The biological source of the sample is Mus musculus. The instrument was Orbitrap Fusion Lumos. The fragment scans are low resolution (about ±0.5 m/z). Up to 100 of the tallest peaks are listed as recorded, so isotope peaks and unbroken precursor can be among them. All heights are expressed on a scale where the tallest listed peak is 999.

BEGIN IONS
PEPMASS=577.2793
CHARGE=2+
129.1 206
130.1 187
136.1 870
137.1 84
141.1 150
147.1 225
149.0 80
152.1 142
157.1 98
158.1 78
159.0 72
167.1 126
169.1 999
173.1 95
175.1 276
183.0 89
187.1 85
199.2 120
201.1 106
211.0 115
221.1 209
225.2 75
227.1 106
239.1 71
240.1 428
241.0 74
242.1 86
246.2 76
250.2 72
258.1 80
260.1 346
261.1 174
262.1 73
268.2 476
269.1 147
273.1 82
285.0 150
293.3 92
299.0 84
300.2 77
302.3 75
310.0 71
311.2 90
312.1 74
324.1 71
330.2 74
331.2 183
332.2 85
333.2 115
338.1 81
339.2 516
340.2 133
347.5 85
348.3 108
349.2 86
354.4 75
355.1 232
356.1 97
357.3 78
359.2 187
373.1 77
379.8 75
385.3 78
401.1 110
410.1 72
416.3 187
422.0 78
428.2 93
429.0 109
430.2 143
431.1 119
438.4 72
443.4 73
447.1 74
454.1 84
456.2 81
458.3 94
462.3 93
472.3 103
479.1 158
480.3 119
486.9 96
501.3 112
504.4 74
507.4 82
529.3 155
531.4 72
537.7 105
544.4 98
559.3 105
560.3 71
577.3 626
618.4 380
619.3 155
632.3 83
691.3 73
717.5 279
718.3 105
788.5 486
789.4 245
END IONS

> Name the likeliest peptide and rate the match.
[+42.0106]-S[+79.9663]GVAVSDGVIK
Estimated probability: 0.99

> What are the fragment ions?
129.1,y1-H2O
147.1,y1
169.1,b2-H3PO4
239.1,a2
260.1,y2
268.2,b3-H3PO4
338.1,a3
339.2,b4-H3PO4
359.2,y3
416.3,y4
438.4,b5-H3PO4
531.4,y5
618.4,y6
619.3,y6 isotope
717.5,y7
718.3,y7 isotope
788.5,y8
789.4,y8 isotope

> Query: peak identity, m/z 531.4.
m/z 531.4 is assigned as y5, that is, the last 5 residues (DGVIK), charge 1+.

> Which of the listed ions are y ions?
y1, y2, y3, y4, y5, y6, y7 and y8.

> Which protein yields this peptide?
Cofilin-1 (Cfl1, P18760), residues 3 to 13.